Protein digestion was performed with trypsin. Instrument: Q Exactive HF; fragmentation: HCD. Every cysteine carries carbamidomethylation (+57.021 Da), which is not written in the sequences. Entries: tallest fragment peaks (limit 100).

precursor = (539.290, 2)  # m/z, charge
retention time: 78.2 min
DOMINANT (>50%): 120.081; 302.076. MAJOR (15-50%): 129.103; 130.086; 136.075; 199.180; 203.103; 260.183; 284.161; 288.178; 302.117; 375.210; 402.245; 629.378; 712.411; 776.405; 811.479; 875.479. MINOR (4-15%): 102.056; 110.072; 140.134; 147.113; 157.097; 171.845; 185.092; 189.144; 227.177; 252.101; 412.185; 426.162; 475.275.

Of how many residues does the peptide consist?
It contains 9 residues.

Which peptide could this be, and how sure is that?
1. TTVM[+15.9949]NLLNR (prob. 0.99)

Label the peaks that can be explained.
776.41 is y6, 203.10 is b2, 875.48 is y7, 284.16 is b3-H2O, 712.41 is y6-CH4SO, 629.38 is y5, 402.25 is y3, 811.48 is y7-CH4SO, 185.09 is b2-H2O

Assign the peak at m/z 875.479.
m/z 875.479: y7, the last 7 residues (VMNLLNR), charge 1+.